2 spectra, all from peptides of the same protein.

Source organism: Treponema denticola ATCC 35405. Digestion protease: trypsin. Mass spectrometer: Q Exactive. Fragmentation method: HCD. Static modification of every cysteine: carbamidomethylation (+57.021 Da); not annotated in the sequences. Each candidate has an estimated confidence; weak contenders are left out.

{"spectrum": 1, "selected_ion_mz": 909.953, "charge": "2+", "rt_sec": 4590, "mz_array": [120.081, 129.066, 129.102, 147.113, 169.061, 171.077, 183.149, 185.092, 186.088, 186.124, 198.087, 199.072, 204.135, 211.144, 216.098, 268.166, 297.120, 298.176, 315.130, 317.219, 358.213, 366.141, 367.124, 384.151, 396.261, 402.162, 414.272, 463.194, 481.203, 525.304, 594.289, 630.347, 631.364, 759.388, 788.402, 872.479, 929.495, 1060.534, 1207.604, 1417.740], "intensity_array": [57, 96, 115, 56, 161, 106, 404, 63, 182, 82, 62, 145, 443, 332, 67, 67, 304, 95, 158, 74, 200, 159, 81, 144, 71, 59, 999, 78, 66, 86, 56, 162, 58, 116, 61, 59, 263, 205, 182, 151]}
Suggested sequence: EGQSPLFMGLESEPIGK
Probability: 0.99
Ion assignments: y1 = 147.11; y2 = 204.14; y3 = 317.22; y4 = 414.27; y6 = 630.35; y7 = 759.39; y8 = 872.48; y9 = 929.50; y10 = 1060.53; y11 = 1207.60; y13 = 1417.74; b3 = 315.13; b4 = 402.16; y1-18 = 129.10; y2-18 = 186.12; y4-18 = 396.26; y5-18 = 525.30; b2-18 = 169.06; b3-18 = 297.12; b4-18 = 384.15; b5-18 = 481.20; b6-18 = 594.29; PL-28 internal = 183.15; SP internal = 185.09; GQ internal = 186.09; QS-18 internal = 198.09; PL internal = 211.14; QS internal = 216.10; PIG internal = 268.17; SPL internal = 298.18; PLF internal = 358.21; F immonium = 120.08

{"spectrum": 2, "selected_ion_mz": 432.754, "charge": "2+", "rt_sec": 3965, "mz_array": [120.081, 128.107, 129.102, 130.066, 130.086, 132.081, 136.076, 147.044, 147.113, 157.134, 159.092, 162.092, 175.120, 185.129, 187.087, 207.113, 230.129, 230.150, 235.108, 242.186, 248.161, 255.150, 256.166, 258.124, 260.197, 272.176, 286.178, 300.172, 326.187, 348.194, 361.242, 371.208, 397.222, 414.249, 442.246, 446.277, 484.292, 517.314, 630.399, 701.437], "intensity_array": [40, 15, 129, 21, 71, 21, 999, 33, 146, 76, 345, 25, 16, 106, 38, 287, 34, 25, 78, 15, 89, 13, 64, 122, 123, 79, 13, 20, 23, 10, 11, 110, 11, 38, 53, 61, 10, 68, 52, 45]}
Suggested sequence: YALAWIK
Probability: 0.99
Ion assignments: y1 = 147.11; y2 = 260.20; y3 = 446.28; y4 = 517.31; y5 = 630.40; y6 = 701.44; b2 = 235.11; b3 = 348.19; y1-18 = 129.10; y1-17 = 130.09; y2-18 = 242.19; a2 = 207.11; AL-28 internal = 157.13; AL internal = 185.13; AW-28 internal = 230.13; ALA internal = 256.17; AW internal = 258.12; WI-28 internal = 272.18; WI internal = 300.17; LAW internal = 371.21; ALAW internal = 442.25; LAWI internal = 484.29; Y immonium = 136.08; W immonium = 159.09

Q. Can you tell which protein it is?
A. Lipoprotein (TDE_0186, Q73RA5).

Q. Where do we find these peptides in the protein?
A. EGQSPLFMGLESEPIGK (187-203), YALAWIK (255-261).

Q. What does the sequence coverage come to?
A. In residues: 24 of 441, or 5%.